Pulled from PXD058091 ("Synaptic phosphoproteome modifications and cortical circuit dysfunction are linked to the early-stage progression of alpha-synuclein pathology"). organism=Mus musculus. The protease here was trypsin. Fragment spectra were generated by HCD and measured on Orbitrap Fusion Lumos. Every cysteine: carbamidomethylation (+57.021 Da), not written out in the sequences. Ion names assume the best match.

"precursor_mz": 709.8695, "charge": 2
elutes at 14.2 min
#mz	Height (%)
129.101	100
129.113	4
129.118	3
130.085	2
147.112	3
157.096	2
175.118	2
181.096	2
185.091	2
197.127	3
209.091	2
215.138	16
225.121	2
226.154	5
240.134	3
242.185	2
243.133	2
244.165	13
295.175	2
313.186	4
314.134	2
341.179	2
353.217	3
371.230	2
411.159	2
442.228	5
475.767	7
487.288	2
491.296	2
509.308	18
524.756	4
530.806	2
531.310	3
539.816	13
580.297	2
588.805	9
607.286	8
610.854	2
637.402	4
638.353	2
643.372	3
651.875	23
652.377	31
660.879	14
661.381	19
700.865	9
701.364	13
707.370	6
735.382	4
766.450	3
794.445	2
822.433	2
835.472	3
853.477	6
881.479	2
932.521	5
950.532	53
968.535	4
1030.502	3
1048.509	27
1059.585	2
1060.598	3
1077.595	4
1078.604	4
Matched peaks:
- y1, 147.112
- y2, 244.165
- y3, 411.159
- y5, 607.286
- y6, 735.382
- y9, 1048.509
- y9^2, 524.756
- y10^2, 588.805
- b2, 243.133
- b3, 371.230
- y1-18, 129.101
- y1-17, 130.085
- y2-18, 226.154
- y3-98, 313.186
- y5-98, 509.308
- y6-98, 637.402
- y7-98, 766.450
- y8-98, 853.477
- y9-98, 950.532
- y9-18, 1030.502
- y9-98^2, 475.767
- y10-98^2, 539.816
- y10-17^2, 580.297
- b2-18, 225.121
- b3-18, 353.217
- b7-18, 794.445
- b10-98, 1077.595
- a2, 215.138
- prec-98^2, 660.879
- prec-18^2, 700.865
- prec-17^2, 701.364
- internal PS-28, 157.096
- internal PS, 185.091
- internal PV, 197.127
- internal IK, 242.185
- internal PSE, 314.134
- internal KPSE, 442.228
- internal PSEKPV, 638.353
- prec-98^2+i, 661.381
- b10-98+i, 1078.604
Top candidate: EIKPSEKPVS[+79.9663]PK 99%
Molecular formula: C60H104N15O22P
Monoisotopic mass: 1417.7218 Da
Mass error: +1.9 ppm
Bond coverage: 7 of 11
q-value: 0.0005
Organism: Mus musculus